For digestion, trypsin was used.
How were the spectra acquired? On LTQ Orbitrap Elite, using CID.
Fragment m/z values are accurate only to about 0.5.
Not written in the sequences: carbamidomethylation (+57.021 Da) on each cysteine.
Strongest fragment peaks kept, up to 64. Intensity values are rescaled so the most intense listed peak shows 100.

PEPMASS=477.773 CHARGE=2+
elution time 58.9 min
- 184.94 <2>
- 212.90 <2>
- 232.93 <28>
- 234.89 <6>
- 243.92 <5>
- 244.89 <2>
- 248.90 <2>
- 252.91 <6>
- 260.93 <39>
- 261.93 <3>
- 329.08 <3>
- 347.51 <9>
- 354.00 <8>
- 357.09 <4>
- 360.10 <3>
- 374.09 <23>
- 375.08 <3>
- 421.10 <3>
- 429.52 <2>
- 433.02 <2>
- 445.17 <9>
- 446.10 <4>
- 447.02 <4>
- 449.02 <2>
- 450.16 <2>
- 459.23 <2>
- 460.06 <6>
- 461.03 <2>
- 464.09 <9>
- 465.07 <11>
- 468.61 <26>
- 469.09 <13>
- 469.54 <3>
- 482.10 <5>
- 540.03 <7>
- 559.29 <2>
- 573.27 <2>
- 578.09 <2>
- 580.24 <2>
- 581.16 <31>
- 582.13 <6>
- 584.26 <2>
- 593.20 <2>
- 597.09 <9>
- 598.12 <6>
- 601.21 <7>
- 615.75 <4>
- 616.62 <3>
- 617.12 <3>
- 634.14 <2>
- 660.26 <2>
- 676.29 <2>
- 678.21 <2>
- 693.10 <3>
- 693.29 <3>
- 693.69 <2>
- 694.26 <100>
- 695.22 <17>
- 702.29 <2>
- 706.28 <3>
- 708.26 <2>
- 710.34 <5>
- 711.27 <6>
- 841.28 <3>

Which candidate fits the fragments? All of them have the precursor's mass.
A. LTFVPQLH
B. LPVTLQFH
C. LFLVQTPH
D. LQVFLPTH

Chosen: C (LFLVQTPH).

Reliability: 99%
Peak annotations: 252.91 is y2, 354.00 is y3, 482.10 is y4, 581.16 is y5, 694.26 is y6, 347.51 is y6++, 841.28 is y7, 421.10 is y7++, 260.93 is b2, 374.09 is b3, 601.21 is b5, 702.29 is b6, 464.09 is y4-H2O, 465.07 is y4-NH3, 676.29 is y6-H2O, 584.26 is b5-NH3, 232.93 is a2, 445.17 is a4, 468.61 is precursor-H2O++, 375.08 is b3 M+1, 582.13 is y5 M+1, 695.22 is y6 M+1